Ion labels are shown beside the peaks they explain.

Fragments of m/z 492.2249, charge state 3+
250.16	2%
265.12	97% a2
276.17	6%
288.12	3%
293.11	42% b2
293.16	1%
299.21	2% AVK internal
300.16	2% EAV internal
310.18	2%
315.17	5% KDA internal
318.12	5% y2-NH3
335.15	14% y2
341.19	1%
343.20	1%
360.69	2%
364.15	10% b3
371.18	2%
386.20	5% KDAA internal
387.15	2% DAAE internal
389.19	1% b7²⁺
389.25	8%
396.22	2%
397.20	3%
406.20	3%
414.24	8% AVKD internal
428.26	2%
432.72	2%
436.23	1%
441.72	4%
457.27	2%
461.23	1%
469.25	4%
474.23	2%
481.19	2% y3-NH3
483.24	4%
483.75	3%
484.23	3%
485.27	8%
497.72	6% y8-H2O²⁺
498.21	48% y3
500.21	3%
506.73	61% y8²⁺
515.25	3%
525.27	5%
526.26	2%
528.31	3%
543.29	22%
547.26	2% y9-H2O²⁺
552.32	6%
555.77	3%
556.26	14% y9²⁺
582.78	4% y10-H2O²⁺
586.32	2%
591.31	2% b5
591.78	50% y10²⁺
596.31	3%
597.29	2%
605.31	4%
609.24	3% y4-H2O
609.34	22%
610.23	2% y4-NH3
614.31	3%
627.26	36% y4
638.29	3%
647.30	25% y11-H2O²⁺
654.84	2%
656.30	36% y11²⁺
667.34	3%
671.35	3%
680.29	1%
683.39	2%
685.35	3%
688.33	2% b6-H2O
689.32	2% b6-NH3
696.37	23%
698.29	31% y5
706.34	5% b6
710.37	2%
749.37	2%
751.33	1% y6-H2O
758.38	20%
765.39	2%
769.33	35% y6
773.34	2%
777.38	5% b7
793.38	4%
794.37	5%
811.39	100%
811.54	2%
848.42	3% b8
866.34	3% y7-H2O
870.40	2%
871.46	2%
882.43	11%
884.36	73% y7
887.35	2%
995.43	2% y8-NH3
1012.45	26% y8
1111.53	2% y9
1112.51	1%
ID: YEAVKDAAEYC(cam)R [0.99]
PTMs: carbamidomethylation on C11 | Monoisotopic mass: 1473.6558 Da | Bonds covered: 10 of 11 | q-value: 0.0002 | Taxon: Myxococcus xanthus | Neutral mass: 1473.653 Da | Specificity: one end was not made by the enzyme

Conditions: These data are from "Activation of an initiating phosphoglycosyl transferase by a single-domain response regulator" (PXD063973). Sample organism: Myxococcus xanthus DK 1622. Conditions of this sample: strain: DK1622 background; material: cells. Digestion of the proteins employed trypsin. Fragmentation: HCD; instrument: Orbitrap Exploris 480.